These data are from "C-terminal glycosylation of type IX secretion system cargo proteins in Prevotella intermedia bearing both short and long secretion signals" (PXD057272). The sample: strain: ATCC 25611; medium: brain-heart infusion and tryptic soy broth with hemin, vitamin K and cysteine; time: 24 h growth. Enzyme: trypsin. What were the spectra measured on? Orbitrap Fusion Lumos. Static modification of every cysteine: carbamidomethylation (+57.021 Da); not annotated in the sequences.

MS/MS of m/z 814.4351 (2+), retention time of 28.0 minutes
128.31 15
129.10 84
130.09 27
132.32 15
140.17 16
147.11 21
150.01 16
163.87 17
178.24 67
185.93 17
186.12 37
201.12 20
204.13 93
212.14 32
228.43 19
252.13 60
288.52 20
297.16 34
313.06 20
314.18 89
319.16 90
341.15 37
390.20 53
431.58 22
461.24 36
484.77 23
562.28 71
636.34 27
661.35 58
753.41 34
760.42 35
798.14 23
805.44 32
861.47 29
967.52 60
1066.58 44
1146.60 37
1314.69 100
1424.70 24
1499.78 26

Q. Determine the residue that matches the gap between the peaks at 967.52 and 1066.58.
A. The match is valine (V): gap 99.06, residue mass 99.07.

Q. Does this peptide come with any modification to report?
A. No, nothing to report.

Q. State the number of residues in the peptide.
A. 17 residues in total.

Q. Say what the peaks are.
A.
147.11	y1 +K
204.13	y2 +G
319.16	y3 +D
390.20	y4 +A
461.24	y5 +A
562.28	y6 +T
661.35	y7 +V
760.42	y8 +V
861.47	y9 +T
1146.60	y12 +GDL
1314.69	y14 +PA
1499.78	y16 +GQ
186.12	b2 +KG
314.18	b3 +Q
967.52	b10
1066.58	b11 +V
129.10	y1-18
130.09	y1-17
297.16	b3-17
805.44	precursor-18^2
201.12	internal-TV
341.15	internal-PAGD

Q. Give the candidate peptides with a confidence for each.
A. KGQPAGDLTVVTAADGK, high, 99%